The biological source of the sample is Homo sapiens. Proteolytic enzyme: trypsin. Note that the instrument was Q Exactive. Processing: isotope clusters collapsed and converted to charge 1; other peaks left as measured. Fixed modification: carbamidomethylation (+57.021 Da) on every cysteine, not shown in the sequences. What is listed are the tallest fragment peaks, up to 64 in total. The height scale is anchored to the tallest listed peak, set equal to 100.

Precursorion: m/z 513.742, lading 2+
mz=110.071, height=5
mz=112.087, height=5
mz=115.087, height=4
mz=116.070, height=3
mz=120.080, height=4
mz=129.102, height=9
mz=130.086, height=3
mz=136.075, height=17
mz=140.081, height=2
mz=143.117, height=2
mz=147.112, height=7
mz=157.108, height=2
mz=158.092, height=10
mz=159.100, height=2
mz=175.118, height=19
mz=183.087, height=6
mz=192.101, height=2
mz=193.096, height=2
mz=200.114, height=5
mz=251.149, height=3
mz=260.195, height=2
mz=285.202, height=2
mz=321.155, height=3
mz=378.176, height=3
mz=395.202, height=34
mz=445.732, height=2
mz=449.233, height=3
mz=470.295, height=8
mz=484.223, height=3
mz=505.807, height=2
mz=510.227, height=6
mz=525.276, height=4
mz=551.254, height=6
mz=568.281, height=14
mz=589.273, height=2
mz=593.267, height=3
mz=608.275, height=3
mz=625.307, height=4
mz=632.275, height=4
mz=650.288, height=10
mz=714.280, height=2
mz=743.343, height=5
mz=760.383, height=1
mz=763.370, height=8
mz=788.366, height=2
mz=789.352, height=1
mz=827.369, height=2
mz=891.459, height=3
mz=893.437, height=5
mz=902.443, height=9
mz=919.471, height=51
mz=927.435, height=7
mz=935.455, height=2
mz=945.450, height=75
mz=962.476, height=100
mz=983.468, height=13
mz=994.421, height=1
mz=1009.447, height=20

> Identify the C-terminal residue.
R = arginine.

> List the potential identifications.
* [+43.0058]-RLGM[+15.9949]DGYR (confidence 85%)
* another sequence or form (confidence 15%)

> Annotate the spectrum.
112.087 is imm. R-NH3, 136.075 is imm. Y, 157.108 is y1-H2O, 158.092 is y1-NH3, 175.118 is y1, 200.114 is b1, 285.202 is a2, 321.155 is y2-NH3, 378.176 is y3-NH3, 395.202 is y3, 510.227 is y4, 568.281 is b5-CH4SO, 593.267 is y5-CH4SO, 632.275 is b5, 650.288 is y6-CH4SO, 714.280 is y6, 763.370 is y7-CH4SO, 788.366 is b7-CH4SO, 827.369 is y7

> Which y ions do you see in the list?
y1, y3, y4, y6 and y7.

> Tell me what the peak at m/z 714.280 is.
The ion y6 gives the peak at m/z 714.280; it corresponds to the last 6 residues (GMDGYR), charge 1+.

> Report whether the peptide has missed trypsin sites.
Cleavage did not occur after R1; the total is 1.

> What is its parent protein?
Lysozyme C (LYZ, P61626), residues 32 to 39.